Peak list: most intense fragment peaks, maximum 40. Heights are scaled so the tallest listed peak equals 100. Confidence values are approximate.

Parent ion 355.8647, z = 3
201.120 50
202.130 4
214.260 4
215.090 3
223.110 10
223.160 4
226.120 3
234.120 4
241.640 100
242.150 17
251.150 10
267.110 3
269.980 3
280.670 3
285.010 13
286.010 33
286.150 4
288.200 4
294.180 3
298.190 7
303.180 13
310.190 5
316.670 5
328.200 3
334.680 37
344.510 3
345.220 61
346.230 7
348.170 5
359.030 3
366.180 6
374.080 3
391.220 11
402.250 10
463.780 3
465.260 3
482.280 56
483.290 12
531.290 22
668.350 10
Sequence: NAVIHEVQR
Confidence: 99%
Calculated monoisotopic mass: 1064.5727 Da
Precursor error: -0.4 ppm
Matched intensity: 19%
Backbone bonds with an ion: 5 of 8
Observed mass: 1064.572 Da
Specificity: one end was not made by the enzyme
Stretches of unproven order: N1-V3, Q8-R9
Labelled peaks:
303.180	y2
402.250	y3
531.290	y4
668.350	y5
334.680	y5 2+
391.220	y6 2+
286.150	y2-NH3

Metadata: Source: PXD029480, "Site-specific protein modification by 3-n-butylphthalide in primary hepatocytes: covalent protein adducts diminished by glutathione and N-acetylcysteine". The sample was sourced from Rattus norvegicus. Enzyme: trypsin. The instrument used was Q Exactive HF-X.